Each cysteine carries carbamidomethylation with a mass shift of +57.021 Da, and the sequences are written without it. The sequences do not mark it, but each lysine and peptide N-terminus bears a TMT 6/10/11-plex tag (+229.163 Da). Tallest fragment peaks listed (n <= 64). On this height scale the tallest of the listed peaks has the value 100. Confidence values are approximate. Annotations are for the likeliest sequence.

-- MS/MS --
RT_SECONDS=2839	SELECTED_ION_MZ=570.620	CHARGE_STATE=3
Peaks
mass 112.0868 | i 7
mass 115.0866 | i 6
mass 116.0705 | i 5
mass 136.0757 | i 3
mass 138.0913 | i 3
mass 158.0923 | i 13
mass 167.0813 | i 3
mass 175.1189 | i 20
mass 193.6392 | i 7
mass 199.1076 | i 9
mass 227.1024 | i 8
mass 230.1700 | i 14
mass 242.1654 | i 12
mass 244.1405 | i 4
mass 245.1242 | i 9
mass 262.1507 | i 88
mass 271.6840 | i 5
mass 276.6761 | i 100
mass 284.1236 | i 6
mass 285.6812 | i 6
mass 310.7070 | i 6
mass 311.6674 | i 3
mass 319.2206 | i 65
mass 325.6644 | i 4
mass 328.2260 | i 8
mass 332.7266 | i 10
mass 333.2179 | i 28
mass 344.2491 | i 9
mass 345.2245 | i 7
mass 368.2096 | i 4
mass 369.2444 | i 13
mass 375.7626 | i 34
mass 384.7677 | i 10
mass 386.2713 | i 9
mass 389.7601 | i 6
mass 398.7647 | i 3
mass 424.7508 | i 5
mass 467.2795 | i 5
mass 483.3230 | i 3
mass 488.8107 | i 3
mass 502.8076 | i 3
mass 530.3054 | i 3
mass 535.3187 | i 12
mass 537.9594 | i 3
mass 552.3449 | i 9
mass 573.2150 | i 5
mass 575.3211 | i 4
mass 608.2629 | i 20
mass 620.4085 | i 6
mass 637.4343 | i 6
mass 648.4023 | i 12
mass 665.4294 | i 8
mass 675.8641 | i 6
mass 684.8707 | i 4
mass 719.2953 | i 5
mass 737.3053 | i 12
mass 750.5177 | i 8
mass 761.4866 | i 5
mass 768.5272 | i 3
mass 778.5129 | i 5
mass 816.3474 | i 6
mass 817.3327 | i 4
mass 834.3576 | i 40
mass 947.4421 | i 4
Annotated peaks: 112.09 -> Imm-R-NH3, 158.09 -> y1-NH3, 175.12 -> y1, 193.64 -> b1 2+, 199.11 -> int. PE-CO, 227.10 -> int. PE, 230.17 -> intact tag, 242.17 -> b2 2+, 244.14 -> y2-H2O, 245.12 -> y2-NH3, 262.15 -> y2, 276.68 -> b3-H3PO4 2+, 284.12 -> int. PEG, 325.66 -> b3 2+, 333.22 -> b4-H3PO4 2+, 386.27 -> b1, 389.76 -> b5-H3PO4 2+, 483.32 -> b2, 502.81 -> b7-H3PO4 2+, 537.96 -> p-H3PO4 3+, 552.34 -> b3-H3PO4, 573.22 -> int. PEGSSD, 608.26 -> y6, 665.43 -> b4-H3PO4, 675.86 -> b11-H3PO4 2+, 719.30 -> y7-H2O, 737.31 -> y7, 778.51 -> b5-H3PO4, 816.35 -> y8-H2O, 817.33 -> y8-NH3, 834.36 -> y8, 947.44 -> y9
Potential peptides:
- RPS(+79.97)ILPEGSSDSR - 0.99
Formula: C65[13C]4H118N20[15N]O27P
Calculated mass: 1708.8348 Da
Share of listed intensity explained: 63%
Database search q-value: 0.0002
Protein's organism: Homo sapiens
Residues whose order the peaks leave open: G8-D11

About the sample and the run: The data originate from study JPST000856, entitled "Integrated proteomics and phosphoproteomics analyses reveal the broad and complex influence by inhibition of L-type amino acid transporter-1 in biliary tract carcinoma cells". organism=Homo sapiens. Sample conditions: strain: KKU-213; material: biliary tract cancer cells; extract: IMAC phosphopeptide enrichment. Protein cleavage by trypsin. Instrument used: Q Exactive.